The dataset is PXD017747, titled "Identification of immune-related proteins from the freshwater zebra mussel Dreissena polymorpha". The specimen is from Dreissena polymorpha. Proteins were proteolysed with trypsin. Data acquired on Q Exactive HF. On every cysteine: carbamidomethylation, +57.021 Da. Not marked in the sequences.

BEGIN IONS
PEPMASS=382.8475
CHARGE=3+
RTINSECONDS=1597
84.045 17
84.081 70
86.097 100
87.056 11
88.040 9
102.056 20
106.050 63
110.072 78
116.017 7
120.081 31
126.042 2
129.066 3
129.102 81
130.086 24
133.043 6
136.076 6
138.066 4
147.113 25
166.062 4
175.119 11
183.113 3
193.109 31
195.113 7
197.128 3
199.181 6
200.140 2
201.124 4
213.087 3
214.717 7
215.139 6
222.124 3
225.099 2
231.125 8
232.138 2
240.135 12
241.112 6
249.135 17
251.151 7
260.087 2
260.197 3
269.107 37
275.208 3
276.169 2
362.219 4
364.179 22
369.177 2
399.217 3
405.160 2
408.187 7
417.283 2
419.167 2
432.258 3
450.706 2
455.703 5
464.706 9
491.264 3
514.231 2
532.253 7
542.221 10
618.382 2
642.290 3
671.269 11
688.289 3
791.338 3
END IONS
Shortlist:
1) HMLCEKEIS	98%
Mods: only the fixed ones
Monoisotopic mass: 1145.5209 Da
Error: -0.2 ppm
Share of listed intensity explained: 55%
Cleavages seen: 5 of 8
Protein: C-type lectin domain-containing protein (DPMN_120868, A0A9D4GPR0)
Protein's organism: Dreissena polymorpha
Order not shown by the fragments: H1-M2, L3-C4, K6-E7
Peak assignments: y1 (106.050) | b2 (269.107) | b4 (542.221) | b5 (671.269) | b7++ (464.706) | y1-H2O (88.040) | y2-H2O (201.124) | b3-H2O (364.179) | b7-H2O++ (455.703) | a2 (241.112) | a4 (514.231) | immonium E-H2O (84.045) | immonium K-NH3 (84.081) | immonium L/I (86.097) | immonium E (102.056) | immonium H (110.072) | immonium C(cam) (133.043)